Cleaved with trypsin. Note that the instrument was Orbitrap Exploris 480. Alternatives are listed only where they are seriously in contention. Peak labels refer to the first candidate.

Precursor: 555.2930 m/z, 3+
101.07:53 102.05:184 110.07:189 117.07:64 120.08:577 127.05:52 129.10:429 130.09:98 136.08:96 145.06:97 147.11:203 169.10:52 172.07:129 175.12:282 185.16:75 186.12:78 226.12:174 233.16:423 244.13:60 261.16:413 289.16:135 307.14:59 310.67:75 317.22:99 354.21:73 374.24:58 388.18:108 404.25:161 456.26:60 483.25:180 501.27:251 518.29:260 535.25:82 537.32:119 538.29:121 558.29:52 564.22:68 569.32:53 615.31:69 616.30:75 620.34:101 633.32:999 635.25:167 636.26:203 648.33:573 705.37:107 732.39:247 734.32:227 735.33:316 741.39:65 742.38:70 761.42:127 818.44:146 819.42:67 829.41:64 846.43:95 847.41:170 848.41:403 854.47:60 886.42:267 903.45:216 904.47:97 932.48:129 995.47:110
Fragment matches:
y1 +K	147.11
y3 +GL	317.22
y4 +S	404.25
y5 +N	518.29
y6 +N(+0.98)	633.32
y7 +V	732.39
y8 +N	846.43
y9 +G	903.45
b2 +SG	145.06
b4 +DK	388.18
b5 +I	501.27
b6 +F	648.33
b7 +I	761.42
b8 +G	818.44
b9 +N	932.48
y1-18	129.10
y1-17	130.09
y6-18	615.31
y6-17	616.30
y8-17	829.41
y9-17	886.42
b2-18	127.05
b5-18	483.25
a2	117.07
a6	620.34
internal-GN	172.07
internal-IF-28	233.16
internal-DK	244.13
internal-IF	261.16
internal-IFI	374.24
immonium F	120.08
Shortlist: {"SGDKIFIGNVN(+0.98)NSGLK": "fairly confident", "SGDKIFIGNVNN(+0.98)SGLK": "doubtful"}
PTMs: deamidation on N11; Theoretical neutral mass: 1662.8577 Da; Bonds covered: 12 of 15; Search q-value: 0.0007; Observed mass: 1662.857 Da